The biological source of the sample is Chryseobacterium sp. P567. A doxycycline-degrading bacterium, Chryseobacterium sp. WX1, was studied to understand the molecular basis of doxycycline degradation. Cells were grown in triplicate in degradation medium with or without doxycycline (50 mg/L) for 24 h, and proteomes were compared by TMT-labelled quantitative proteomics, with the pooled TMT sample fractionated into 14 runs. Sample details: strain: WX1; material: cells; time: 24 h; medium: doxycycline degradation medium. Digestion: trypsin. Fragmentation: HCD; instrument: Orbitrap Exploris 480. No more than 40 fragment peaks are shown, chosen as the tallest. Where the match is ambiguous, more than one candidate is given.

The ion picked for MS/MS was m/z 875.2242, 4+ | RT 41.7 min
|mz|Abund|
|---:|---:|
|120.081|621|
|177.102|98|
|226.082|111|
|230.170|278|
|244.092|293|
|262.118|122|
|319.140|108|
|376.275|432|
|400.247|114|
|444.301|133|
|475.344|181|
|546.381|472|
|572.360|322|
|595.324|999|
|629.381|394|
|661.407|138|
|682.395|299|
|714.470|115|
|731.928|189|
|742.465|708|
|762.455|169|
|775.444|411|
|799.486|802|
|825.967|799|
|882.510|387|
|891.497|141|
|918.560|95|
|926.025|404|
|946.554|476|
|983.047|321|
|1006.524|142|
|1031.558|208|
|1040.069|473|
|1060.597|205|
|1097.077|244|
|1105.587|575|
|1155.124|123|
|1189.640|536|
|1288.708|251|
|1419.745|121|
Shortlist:
- (+229.16)-TLQGLGFNEVMNNSLTSVK(+229.16)DETDAVK(+229.16) (prob. 99%)
PTMs: a TMT 6/10/11-plex tag on the N-terminus, a TMT 6/10/11-plex tag on K19 and a TMT 6/10/11-plex tag on K26; Monoisotopic mass: 3496.8692 Da; Backbone bonds with an ion: 24 of 25; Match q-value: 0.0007; Precursor neutral mass: 3496.868 Da
Identified fragments: Imm-F 120.081, internal NE-H2O 226.082, tag ion 230.170, internal NE 244.092, internal FN 262.118, internal GFN 319.140, y_1 376.275, b_2 444.301, y_2 475.344, y_3 546.381, b_3 572.360, b_4 629.381, y_4 661.407, y_8++ 682.395, a_5 714.470, y_9++ 731.928, b_5 742.465, y_5 762.455, y_10++ 775.444, b_6 799.486, y_11++ 825.967, y_12++ 882.510, y_6 891.497, a_7 918.560, y_13++ 926.025, b_7 946.554, y_14++ 983.047, y_7 1006.524, y_15-NH3++ 1031.558, y_15++ 1040.069, b_8 1060.597, y_16-NH3++ 1097.077, y_16++ 1105.587, y_17++ 1155.124, b_9 1189.640, b_10 1288.708, b_11 1419.745